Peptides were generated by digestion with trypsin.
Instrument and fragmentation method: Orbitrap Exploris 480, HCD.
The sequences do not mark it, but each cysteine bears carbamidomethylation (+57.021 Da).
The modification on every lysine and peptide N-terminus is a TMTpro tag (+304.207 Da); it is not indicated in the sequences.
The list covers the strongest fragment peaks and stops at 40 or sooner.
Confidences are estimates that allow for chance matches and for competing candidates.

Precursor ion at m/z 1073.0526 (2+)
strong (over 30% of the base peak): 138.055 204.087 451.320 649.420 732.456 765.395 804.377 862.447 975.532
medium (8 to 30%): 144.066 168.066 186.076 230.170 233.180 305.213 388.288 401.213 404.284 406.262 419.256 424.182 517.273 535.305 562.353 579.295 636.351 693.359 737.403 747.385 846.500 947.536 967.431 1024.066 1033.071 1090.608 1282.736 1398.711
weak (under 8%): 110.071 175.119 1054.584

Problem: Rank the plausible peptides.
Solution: TETEPIPENT[+79.9663]PTK, confident

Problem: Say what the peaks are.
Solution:
m/z 649.420: y3
m/z 765.395: b4
m/z 975.532: b6
m/z 862.447: b5
m/z 451.320: y1
m/z 732.456: y4-H3PO4
m/z 1024.066: parent-H3PO4++
m/z 947.536: a6
m/z 636.351: b3
m/z 305.213: cleaved tag
m/z 535.305: b2
m/z 1282.736: y9-H3PO4
m/z 406.262: b1
m/z 737.403: a4
m/z 1398.711: b10-H3PO4
m/z 846.500: y5-H3PO4
m/z 747.385: b4-H2O
m/z 1054.584: b7-H2O

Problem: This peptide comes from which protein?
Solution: Actin remodeling regulator NHS (NHS, Q6T4R5), residues 1253 to 1265.

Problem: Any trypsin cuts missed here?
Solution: Zero.

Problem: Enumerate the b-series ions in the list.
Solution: b1, b2, b3, b4, b5 and b6.